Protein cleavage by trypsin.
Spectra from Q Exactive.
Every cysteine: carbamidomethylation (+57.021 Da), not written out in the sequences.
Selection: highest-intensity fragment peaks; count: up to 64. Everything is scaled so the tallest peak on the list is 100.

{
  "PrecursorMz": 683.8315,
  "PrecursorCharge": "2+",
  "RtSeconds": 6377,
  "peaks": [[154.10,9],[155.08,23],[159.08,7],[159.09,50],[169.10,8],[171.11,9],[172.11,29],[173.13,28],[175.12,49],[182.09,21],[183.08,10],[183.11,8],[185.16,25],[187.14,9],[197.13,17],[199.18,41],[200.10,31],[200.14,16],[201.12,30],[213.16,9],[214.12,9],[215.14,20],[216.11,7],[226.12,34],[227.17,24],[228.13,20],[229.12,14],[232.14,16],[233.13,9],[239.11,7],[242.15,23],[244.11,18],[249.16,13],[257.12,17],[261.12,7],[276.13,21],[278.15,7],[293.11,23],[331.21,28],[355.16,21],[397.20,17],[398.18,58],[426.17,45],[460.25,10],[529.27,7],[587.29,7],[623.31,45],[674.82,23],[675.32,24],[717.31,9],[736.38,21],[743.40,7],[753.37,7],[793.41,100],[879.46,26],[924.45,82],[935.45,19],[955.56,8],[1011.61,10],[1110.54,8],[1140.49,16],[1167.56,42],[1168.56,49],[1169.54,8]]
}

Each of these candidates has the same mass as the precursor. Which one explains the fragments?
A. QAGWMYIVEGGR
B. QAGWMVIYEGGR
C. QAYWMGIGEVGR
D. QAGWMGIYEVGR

D
Count the b and y ions that match: 8 for A, 8 for B, 6 for C and 11 for D.

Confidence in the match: 0.99
Fragment ions:
  175.12 y1
  232.14 y2
  331.21 y3
  460.25 y4
  623.31 y5
  793.41 y7
  924.45 y8
  1110.54 y9
  1167.56 y10
  200.10 b2
  257.12 b3
  182.09 b2-H2O
  183.08 b2-NH3
  239.11 b3-H2O
  426.17 b4-NH3
  172.11 a2
  674.82 parent-H2O 2+
  675.32 parent-NH3 2+
  171.11 int. GI
  201.12 int. EV-CO
  216.11 int. GW-CO
  229.12 int. EV
  244.11 int. GW
  293.11 int. YE
  159.09 Imm-W
  1168.56 y10 isotope